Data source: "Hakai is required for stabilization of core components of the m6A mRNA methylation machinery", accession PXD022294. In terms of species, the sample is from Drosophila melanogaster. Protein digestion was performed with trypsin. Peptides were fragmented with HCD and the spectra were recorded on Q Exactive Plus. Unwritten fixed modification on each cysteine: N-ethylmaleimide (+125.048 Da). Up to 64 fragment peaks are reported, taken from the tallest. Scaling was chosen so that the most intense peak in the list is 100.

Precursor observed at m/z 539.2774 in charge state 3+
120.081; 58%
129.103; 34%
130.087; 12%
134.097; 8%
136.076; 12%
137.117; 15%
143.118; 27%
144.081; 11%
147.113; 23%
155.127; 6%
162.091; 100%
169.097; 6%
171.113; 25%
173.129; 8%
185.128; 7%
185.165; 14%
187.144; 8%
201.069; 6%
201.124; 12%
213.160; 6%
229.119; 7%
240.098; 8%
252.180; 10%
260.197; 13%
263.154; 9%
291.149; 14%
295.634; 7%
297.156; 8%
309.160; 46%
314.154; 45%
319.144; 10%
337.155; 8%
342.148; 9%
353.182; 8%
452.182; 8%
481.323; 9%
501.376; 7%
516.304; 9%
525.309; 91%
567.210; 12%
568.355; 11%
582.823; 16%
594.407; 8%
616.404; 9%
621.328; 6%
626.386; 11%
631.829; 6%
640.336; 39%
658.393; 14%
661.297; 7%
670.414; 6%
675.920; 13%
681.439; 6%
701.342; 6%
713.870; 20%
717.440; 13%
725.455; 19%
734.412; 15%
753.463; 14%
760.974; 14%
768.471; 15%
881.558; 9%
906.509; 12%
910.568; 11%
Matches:
- [Acetyl]-FFDDPAQHDLKLK - moderate
Fragment assignments: 120.081 [imm(F)], 129.103 [y1-H2O], 130.087 [y1-NH3], 147.113 [y1], 162.091 [a1], 169.097 [int. PA], 201.124 [int. DL-CO], 229.119 [int. DL], 260.197 [y2], 297.156 [int. PAQ], 309.160 [a2], 319.144 [b2-H2O], 337.155 [b2], 452.182 [b3], 501.376 [y4], 516.304 [y9-H2O^2+], 525.309 [y9^2+], 567.210 [b4], 582.823 [y10^2+], 616.404 [y5], 631.829 [y11-NH3^2+], 640.336 [y11^2+], 713.870 [y12^2+], 753.463 [y6]